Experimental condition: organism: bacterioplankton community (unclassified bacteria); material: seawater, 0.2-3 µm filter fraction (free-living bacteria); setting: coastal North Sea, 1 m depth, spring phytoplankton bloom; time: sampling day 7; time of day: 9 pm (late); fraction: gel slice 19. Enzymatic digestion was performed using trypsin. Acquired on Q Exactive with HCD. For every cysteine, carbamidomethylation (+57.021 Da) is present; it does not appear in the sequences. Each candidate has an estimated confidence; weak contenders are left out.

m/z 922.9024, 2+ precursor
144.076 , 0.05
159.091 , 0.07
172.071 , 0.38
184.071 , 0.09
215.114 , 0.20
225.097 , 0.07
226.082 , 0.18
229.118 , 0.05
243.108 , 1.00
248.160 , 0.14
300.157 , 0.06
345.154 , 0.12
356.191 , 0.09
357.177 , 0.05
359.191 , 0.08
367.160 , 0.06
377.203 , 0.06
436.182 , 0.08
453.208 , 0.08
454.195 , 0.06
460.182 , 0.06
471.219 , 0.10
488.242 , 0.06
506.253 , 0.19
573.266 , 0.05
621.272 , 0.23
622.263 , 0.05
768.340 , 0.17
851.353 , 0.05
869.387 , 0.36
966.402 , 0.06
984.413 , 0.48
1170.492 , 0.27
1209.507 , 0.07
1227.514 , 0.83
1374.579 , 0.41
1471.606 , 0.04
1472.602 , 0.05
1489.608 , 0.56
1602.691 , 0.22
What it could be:
1) NGALDFGWDTFDEETK, 99%
Mods: none
Theoretical neutral mass: 1843.7901 Da
Precursor error: +0.1 ppm
Explained intensity: 90%
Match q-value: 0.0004
Observed mass: 1843.790 Da
Peaks accounted for:
248.160: y2
377.203: y3
621.272: y5
768.340: y6
869.387: y7
984.413: y8
1170.492: y9
1227.514: y10
1374.579: y11
1489.608: y12
1602.691: y13
172.071: b2
243.108: b3
356.191: b4
471.219: b5
359.191: y3-H2O
966.402: y8-H2O
1209.507: y10-H2O
1471.606: y12-H2O
225.097: b3-H2O
226.082: b3-NH3
453.208: b5-H2O
454.195: b5-NH3
144.076: a2
215.114: a3
229.118: LD internal
300.157: ALD internal
357.177: GALD internal
460.182: GWDT internal
159.091: W immonium
1472.602: y12-H2O 13C